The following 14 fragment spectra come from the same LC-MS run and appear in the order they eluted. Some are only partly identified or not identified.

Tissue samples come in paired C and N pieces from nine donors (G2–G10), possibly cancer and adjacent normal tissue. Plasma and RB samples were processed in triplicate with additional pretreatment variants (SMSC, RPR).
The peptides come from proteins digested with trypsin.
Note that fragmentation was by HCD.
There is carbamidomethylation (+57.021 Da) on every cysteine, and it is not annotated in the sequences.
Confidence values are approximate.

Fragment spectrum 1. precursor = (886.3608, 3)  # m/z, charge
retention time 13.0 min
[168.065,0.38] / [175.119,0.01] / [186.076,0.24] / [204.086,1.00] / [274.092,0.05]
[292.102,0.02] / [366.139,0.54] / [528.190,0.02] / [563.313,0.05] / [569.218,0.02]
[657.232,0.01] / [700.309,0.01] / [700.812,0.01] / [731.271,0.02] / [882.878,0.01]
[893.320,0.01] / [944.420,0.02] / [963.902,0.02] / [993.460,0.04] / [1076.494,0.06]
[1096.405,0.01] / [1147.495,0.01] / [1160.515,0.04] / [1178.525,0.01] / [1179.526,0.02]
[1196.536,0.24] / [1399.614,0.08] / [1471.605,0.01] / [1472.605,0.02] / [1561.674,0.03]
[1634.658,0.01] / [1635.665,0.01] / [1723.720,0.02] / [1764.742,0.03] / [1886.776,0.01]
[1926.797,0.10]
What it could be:
1) NNSDISSTR carrying about 1664 Da of N-glycan of unsettled composition	probable
Peaks accounted for: ox HexNAc-2H2O (168.065); y1 (175.119); ox HexNAc-H2O (186.076); ox HexNAc (204.086); ox HexHexNAc (366.139); ox Hex2HexNAc (528.190); y5 (563.313); Y2^2 (700.309); Y2^2 iso1 (700.812); Y0 (993.460); Y1 (1196.536); Y2 (1399.614); Y3 (1561.674); Y4 (1723.720)

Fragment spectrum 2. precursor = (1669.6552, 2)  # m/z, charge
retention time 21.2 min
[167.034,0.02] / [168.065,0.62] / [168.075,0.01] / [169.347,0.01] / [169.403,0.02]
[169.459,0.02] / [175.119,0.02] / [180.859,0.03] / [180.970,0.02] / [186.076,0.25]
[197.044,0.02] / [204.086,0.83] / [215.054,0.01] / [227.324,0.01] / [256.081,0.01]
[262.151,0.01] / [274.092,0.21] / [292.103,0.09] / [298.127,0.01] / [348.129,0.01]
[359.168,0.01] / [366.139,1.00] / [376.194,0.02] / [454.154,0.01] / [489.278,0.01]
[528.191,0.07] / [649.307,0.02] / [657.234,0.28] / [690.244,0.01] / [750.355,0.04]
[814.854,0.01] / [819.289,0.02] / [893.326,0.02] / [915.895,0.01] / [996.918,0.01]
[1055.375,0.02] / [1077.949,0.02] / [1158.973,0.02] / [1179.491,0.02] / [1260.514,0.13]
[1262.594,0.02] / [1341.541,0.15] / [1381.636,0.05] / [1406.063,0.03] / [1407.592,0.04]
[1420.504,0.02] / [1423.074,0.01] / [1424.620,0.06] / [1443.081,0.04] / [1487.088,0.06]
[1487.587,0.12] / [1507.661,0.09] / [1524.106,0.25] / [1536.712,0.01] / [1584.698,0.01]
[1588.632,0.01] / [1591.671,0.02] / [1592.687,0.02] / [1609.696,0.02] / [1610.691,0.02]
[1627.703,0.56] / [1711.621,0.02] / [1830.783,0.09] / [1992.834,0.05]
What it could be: not identified

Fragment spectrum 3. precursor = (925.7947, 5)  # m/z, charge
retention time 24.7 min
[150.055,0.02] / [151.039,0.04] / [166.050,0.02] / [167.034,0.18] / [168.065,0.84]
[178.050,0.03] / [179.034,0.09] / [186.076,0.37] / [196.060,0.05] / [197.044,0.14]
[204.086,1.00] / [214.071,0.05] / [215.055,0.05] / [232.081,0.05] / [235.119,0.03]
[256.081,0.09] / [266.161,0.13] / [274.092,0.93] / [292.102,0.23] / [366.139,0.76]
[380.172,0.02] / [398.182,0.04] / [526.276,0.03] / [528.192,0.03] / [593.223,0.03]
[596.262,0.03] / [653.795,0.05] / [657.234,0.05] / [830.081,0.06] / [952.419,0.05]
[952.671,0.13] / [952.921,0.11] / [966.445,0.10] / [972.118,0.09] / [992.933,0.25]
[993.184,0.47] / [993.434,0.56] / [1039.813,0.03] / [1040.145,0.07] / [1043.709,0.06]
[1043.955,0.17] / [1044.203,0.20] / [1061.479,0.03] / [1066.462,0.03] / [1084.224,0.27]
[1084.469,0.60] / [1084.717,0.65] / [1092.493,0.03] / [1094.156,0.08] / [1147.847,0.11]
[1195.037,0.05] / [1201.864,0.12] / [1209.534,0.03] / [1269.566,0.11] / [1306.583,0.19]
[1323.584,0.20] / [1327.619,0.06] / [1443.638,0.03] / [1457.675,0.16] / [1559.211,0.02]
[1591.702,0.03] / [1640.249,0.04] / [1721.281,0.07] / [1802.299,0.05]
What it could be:
1) YPHKPEINSTTHPGADLQENFCR plus an N-glycan of composition HexNAc4Hex5NeuAc1 (+1913.677 Da), site not determined	probable
Peaks accounted for: ox HexNAc-2H2O (168.065); ox HexNAc-H2O (186.076); ox HexNAc (204.086); internal PH (235.119); internal HK (266.161); ox NeuAc-H2O (274.092); ox NeuAc (292.102); ox HexHexNAc (366.139); b3-H2O (380.172); b3 (398.182); b4 (526.276); ox Hex2HexNAc (528.192); y4 (596.262); y11^2 (653.795); ox HexHexNAcNeuAc (657.234); y7 (966.445); Y1^3 (972.118); Y2^3 (1039.813); Y2^3 iso1 (1040.145); Y4^3 (1147.847); Y5^3 (1201.864); y10 (1209.534); y11 (1306.583); y12 (1443.638); Y1^2 (1457.675); Y2^2 (1559.211); Y3^2 (1640.249); Y4^2 (1721.281); Y5^2 (1802.299)

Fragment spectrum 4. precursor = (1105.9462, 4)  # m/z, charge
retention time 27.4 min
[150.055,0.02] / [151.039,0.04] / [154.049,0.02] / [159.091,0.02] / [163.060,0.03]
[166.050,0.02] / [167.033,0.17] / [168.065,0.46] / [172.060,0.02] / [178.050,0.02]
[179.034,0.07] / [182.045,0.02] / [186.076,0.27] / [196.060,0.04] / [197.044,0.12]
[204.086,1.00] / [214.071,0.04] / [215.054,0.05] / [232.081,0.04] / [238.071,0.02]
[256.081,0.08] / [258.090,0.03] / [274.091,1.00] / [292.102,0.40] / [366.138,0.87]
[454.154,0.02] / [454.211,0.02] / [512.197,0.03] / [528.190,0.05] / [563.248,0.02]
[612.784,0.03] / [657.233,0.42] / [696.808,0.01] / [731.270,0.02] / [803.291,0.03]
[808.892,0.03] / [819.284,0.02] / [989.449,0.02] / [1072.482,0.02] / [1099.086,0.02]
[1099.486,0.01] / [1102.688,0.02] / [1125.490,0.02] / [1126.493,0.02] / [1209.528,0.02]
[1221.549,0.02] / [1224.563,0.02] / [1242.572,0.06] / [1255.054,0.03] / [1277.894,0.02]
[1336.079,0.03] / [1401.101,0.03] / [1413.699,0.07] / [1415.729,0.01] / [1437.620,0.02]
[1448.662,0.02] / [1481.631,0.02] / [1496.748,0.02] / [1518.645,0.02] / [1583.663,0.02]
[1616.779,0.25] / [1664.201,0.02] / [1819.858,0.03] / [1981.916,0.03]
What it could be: no peptide assigned

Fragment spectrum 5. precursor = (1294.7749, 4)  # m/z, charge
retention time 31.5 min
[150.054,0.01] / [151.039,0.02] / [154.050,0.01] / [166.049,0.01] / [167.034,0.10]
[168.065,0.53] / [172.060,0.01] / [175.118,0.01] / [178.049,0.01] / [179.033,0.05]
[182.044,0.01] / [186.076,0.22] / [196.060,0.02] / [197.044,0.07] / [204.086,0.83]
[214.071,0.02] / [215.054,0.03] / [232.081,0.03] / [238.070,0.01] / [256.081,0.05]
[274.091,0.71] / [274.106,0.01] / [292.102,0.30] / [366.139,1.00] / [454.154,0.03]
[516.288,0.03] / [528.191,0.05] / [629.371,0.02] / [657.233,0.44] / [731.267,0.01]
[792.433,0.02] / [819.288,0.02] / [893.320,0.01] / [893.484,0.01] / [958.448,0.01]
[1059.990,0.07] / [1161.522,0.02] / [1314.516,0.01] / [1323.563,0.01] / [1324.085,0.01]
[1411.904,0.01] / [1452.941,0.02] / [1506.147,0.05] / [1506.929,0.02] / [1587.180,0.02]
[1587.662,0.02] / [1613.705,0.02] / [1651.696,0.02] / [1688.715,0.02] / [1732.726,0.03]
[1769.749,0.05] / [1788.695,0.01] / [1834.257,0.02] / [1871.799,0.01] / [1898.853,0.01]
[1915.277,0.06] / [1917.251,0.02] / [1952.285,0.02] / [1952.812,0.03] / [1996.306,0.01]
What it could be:
1) QDQCIYN(HexNAc6Hex9NeuAc2)TTYLNVQR at M+1	probable
Stretches of unproven order: Q1-T8, N12-Q14
Peaks accounted for: ox HexNAc-2H2O (168.065); y1 (175.118); ox HexNAc-H2O (186.076); ox HexNAc (204.086); ox NeuAc-H2O (274.091); ox NeuAc (292.102); ox HexHexNAc (366.139); y4 (516.288); ox Hex2HexNAc (528.191); y5 (629.371); ox HexHexNAcNeuAc (657.233); y6 (792.433); y7 (893.484); Y0^2 (958.448); Y1^2 (1059.990); Y2^2 (1161.522)

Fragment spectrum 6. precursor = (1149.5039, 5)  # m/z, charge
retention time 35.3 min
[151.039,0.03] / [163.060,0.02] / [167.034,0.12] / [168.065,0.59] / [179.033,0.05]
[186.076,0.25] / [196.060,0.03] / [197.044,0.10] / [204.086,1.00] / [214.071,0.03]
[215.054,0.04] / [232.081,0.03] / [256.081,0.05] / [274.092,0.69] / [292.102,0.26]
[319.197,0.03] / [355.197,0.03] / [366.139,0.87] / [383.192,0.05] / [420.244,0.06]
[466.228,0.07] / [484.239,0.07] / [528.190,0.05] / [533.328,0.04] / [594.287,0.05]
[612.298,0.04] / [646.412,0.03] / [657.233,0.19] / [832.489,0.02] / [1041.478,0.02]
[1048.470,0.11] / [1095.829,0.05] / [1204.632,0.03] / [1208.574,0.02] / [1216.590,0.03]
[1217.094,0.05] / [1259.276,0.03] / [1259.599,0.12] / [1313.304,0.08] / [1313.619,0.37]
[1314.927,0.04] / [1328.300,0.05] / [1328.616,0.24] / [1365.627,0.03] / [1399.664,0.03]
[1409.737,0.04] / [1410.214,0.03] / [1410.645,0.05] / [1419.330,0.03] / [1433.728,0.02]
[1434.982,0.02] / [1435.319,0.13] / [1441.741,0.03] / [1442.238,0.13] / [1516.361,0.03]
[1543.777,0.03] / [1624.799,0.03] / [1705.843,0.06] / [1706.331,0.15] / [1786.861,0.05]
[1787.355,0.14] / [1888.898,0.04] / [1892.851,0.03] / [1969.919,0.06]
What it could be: unidentified

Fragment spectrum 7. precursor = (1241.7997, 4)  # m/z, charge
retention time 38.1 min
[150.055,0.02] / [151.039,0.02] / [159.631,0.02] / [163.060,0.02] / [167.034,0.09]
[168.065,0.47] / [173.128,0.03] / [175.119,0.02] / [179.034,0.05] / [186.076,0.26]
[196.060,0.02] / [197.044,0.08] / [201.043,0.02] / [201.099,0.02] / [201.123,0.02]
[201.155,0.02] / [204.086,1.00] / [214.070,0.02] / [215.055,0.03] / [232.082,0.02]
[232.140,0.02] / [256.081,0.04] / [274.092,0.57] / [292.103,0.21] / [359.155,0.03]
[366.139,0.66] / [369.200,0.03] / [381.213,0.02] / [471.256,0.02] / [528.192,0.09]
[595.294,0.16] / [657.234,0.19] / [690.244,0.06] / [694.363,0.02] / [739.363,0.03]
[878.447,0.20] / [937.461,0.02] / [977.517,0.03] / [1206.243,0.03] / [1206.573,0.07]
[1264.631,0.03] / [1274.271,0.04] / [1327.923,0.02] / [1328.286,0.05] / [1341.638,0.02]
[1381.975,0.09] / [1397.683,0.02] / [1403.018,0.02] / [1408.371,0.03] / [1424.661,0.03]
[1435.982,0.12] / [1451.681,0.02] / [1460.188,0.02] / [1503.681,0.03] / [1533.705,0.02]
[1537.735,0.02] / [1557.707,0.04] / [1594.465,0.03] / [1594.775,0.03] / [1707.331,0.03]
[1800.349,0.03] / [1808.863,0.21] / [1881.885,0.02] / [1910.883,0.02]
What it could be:
1) SLGNVNFTVSAEALESQELCGTEVPSVPEHGR, glycosylated (about 1550 Da of glycan, composition uncertain), taking the precursor as the M+1 isotope peak	probable
Peaks accounted for: ox HexNAc-2H2O (168.065); a2 (173.128); y1 (175.119); ox HexNAc-H2O (186.076); b2 (201.123); ox HexNAc (204.086); y2 (232.140); internal SAEA (359.155); ox HexHexNAc (366.139); y3 (369.200); internal PSVP (381.213); b5 (471.256); ox Hex2HexNAc (528.192); y5 (595.294); y6 (694.363); y8 (878.447); y9 (977.517); Y1^3 (1206.243); Y1^3 iso1 (1206.573); y12 (1264.631); y25^2 (1341.638); Y4^3 (1381.975); y13 (1424.661); Y5^3 (1435.982); y14 (1537.735); Y0^2 (1707.331); Y1^2 (1808.863); y17 (1881.885)

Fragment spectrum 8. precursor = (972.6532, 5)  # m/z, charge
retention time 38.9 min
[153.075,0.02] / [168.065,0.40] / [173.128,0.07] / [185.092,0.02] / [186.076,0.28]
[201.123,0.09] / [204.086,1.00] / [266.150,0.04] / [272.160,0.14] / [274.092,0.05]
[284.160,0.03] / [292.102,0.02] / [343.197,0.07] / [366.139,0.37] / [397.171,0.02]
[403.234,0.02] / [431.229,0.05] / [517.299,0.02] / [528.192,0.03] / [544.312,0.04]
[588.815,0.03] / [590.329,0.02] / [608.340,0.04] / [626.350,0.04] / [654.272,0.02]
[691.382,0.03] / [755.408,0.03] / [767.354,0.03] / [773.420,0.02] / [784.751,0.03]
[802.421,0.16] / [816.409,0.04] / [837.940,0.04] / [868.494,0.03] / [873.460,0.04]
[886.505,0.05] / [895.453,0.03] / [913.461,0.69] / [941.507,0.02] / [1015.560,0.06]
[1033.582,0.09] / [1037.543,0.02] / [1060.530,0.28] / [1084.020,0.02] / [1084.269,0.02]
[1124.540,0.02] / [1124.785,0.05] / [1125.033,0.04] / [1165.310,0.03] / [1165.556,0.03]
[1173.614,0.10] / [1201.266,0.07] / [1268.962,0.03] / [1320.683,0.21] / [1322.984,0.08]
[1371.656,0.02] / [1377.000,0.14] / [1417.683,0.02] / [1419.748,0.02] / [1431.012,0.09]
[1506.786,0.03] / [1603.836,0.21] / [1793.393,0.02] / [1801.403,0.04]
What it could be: no peptide assigned

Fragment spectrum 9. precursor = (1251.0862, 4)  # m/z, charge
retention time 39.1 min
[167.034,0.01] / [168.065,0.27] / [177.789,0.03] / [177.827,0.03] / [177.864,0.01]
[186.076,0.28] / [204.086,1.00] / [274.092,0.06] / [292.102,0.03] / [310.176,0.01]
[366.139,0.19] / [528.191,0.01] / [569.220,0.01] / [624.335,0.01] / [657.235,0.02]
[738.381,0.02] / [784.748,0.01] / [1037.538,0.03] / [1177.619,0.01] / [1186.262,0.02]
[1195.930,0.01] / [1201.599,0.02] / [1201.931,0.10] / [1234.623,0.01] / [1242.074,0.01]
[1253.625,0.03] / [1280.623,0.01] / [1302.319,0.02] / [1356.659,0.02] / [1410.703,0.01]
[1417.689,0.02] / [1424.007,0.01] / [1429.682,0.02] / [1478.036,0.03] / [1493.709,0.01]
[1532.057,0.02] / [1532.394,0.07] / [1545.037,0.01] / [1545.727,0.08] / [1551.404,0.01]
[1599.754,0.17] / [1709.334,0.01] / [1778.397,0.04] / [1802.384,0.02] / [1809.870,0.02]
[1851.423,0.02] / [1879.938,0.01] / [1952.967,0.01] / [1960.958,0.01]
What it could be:
1) EEQFNSTFRVVSVLTVVHQDWLNGKEYK, glycosylated (about 1648 Da of glycan, composition uncertain), taking the precursor as the M+1 isotope peak	probable
Peaks accounted for: ox HexNAc-2H2O (168.065); ox HexNAc-H2O (186.076); ox HexNAc (204.086); y2 (310.176); ox HexHexNAc (366.139); ox Hex2HexNAc (528.191); y5 (624.335); y6 (738.381); y8 (1037.538); Y1+Fuc^3 (1234.623); Y2^3 (1253.625); y10 (1280.623); Y2+Fuc^3 (1302.319); b23-NH3^2 (1356.659); y11 (1417.689); Y1^2 (1778.397); Y1+Fuc^2 (1851.423); Y2^2 (1879.938); Y2+Fuc^2 (1952.967); Y3^2 (1960.958)

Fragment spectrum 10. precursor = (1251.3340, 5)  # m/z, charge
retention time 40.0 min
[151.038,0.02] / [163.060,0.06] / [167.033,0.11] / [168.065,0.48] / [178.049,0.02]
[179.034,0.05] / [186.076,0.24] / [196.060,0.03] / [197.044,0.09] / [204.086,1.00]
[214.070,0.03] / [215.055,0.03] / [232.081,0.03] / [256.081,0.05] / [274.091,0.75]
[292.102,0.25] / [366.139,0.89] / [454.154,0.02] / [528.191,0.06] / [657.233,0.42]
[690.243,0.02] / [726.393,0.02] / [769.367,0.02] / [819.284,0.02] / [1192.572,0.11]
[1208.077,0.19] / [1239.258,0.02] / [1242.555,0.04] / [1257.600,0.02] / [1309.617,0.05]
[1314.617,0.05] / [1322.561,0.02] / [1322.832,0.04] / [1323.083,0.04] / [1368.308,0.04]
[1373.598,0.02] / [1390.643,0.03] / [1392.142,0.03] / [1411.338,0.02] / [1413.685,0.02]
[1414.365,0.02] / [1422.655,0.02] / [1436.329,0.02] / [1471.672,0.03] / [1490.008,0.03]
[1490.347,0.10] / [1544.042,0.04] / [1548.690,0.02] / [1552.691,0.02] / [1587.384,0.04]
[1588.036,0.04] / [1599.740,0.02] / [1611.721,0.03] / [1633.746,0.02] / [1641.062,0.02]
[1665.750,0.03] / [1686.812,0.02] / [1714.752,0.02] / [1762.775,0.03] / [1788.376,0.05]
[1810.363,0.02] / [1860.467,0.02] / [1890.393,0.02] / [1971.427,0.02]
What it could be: no reliable match

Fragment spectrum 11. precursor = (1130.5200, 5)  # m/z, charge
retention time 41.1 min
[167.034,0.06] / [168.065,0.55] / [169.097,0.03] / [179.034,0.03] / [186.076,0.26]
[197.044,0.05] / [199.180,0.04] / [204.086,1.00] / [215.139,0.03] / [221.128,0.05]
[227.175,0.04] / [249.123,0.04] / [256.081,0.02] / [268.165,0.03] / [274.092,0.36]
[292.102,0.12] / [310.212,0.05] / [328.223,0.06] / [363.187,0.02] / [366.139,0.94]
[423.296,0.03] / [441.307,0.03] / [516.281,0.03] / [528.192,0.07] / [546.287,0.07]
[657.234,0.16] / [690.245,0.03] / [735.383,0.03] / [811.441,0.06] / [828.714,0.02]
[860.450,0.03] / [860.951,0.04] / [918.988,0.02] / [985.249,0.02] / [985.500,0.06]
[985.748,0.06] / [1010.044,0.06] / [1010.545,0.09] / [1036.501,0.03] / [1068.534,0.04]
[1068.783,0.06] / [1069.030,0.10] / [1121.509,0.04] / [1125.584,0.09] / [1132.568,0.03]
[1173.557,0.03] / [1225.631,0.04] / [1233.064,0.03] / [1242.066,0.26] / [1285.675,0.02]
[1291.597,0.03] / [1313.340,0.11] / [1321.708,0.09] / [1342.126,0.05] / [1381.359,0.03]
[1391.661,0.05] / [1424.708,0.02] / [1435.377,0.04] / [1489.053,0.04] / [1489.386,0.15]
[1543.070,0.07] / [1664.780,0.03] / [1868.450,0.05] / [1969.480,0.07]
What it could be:
1) IITILEEEMN(HexNAc4Hex5NeuAc1)VSVCGLYTYGKPVPGHVTVSICR	probable
Stretches of unproven order: L5-V11, S12-V13, C14-K21, P22-V23, P24-V27, T28-R33
Peaks accounted for: ox HexNAc-2H2O (168.065); ox HexNAc-H2O (186.076); a2 (199.180); ox HexNAc (204.086); internal IT (215.139); b2 (227.175); ox NeuAc-H2O (274.092); ox NeuAc (292.102); b3-H2O (310.212); b3 (328.223); ox HexHexNAc (366.139); b4-H2O (423.296); b4 (441.307); ox Hex2HexNAc (528.192); ox HexHexNAcNeuAc (657.234); y6 (735.383); Y1^4 (985.249); Y1^4 iso1 (985.500); Y1^4 iso2 (985.748); y10 (1125.584); y20^2 (1132.568); y22^2 (1225.631); b11 (1285.675); Y1^3 (1313.340); y12 (1321.708); Y4^3 (1489.053); Y4^3 iso1 (1489.386); Y5^3 (1543.070); Y1^2 (1969.480)

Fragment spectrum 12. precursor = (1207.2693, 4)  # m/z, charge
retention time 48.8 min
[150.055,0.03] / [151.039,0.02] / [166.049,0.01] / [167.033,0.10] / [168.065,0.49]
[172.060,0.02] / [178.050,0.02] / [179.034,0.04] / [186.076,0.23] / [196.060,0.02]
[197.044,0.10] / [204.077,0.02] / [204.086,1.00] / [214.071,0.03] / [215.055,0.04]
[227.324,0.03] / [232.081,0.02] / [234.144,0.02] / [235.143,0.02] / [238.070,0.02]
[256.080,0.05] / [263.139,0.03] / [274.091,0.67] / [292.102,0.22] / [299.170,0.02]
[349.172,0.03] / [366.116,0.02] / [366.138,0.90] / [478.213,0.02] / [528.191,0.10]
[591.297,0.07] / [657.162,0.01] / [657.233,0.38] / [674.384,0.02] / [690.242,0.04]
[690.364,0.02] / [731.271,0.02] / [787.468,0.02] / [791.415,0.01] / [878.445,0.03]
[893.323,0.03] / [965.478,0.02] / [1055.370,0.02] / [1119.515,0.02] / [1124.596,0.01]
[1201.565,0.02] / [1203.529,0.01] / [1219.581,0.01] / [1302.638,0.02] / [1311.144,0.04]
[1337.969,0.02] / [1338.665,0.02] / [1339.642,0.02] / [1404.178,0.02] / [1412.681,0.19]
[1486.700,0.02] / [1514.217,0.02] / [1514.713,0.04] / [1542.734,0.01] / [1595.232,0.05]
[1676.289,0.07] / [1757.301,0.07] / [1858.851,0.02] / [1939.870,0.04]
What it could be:
1) VYLQGLIDCYLFGN(HexNAc4Hex5NeuAc2)SSTVLEDSK	probable
Stretches of unproven order: V1-Y2, L3-L6, D8-L11, F12-N14, S22-K23
Peaks accounted for: ox HexNAc-2H2O (168.065); ox HexNAc-H2O (186.076); ox HexNAc (204.086); y2 (234.144); a2 (235.143); b2 (263.139); ox NeuAc-H2O (274.091); ox NeuAc (292.102); internal LQG (299.170); y3 (349.172); ox HexHexNAc (366.138); y4 (478.213); ox Hex2HexNAc (528.191); y5 (591.297); ox HexHexNAcNeuAc (657.233); b6 (674.384); y6 (690.364); b7 (787.468); y7 (791.415); y8 (878.445); y9 (965.478); y11-NH3 (1119.515); Y0^2 (1311.144); b11 (1338.665); Y1^2 (1412.681); Y2^2 (1514.217); Y2^2 iso1 (1514.713); y14-NH3 (1542.734); Y3^2 (1595.232); Y5^2 (1757.301)

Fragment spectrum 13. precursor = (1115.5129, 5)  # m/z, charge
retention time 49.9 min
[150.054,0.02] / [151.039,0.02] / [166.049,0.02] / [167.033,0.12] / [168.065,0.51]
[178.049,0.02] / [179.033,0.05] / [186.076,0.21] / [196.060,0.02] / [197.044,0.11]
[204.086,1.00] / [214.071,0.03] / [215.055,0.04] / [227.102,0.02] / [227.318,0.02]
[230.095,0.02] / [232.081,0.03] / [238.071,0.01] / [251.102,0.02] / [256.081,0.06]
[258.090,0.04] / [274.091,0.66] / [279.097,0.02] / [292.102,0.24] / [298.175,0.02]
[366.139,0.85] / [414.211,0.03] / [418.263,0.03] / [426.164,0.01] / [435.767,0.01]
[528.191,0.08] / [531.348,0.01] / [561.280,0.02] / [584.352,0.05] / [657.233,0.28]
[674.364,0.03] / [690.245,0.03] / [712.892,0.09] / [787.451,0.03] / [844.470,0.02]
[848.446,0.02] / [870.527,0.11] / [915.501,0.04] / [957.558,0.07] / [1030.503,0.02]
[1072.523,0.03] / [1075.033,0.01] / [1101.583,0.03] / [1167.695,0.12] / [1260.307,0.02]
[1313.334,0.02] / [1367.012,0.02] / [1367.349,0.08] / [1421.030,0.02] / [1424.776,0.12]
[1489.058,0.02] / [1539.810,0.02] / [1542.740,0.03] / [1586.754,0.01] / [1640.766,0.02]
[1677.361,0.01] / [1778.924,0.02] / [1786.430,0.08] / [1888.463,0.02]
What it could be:
1) LYHFLLGAWSLN(HexNAc4Hex5NeuAc2)ATELDPCPLSPELLGLTK	probable
Stretches of unproven order: L1-H3, S10-L16, P18-C19, P20-L21, P23-L25, G27-K30
Peaks accounted for: ox HexNAc-2H2O (168.065); ox HexNAc-H2O (186.076); ox HexNAc (204.086); internal PE (227.102); internal PC-CO (230.095); internal PC (258.090); ox NeuAc-H2O (274.091); ox NeuAc (292.102); internal PLS (298.175); ox HexHexNAc (366.139); b3 (414.211); y4 (418.263); y8^2 (435.767); ox Hex2HexNAc (528.191); y5 (531.348); b4 (561.280); y11^2 (584.352); ox HexHexNAcNeuAc (657.233); b5 (674.364); y13^2 (712.892); b6 (787.451); b7 (844.470); y8 (870.527); b8 (915.501); y9 (957.558); b9 (1101.583); y11 (1167.695); Y4^3 (1367.012); Y5^3 (1421.030); y13 (1424.776); y14 (1539.810); Y1^2 (1786.430)

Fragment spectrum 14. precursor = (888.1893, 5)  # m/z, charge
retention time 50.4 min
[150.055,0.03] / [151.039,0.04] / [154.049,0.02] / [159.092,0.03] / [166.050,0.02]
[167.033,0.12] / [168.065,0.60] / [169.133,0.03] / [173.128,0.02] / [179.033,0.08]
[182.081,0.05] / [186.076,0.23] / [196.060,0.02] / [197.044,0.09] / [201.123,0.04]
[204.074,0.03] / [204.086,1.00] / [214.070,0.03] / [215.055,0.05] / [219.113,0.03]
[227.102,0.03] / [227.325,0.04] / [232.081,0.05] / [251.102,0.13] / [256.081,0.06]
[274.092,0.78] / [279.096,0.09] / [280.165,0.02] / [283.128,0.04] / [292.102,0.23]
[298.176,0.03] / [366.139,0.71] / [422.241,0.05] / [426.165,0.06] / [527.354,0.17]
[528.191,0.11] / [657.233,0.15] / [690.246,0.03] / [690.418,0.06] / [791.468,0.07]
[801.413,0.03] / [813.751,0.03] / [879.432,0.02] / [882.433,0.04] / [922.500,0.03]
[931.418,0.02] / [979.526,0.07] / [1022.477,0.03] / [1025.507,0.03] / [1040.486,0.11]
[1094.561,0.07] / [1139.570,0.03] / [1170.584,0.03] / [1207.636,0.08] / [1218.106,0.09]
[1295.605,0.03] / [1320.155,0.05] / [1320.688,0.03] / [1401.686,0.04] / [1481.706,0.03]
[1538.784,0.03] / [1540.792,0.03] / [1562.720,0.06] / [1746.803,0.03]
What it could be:
1) AFITN(HexNAc4Hex5NeuAc2)FSMIIDGMTYPGIIK	probable
Stretches of unproven order: A1-F2, I3-F6, S7-I9, P16-K20
Peaks accounted for: ox HexNAc-2H2O (168.065); ox HexNAc-H2O (186.076); ox HexNAc (204.086); b2 (219.113); ox NeuAc-H2O (274.092); ox NeuAc (292.102); ox HexHexNAc (366.139); y5 (527.354); ox Hex2HexNAc (528.191); ox HexHexNAcNeuAc (657.233); y6 (690.418); y7 (791.468); y8 (922.500); y9 (979.526); b9 (1025.507); y10 (1094.561); y11 (1207.636); Y1^2 (1218.106); Y4^2 (1481.706); y14 (1538.784); Y5^2 (1562.720)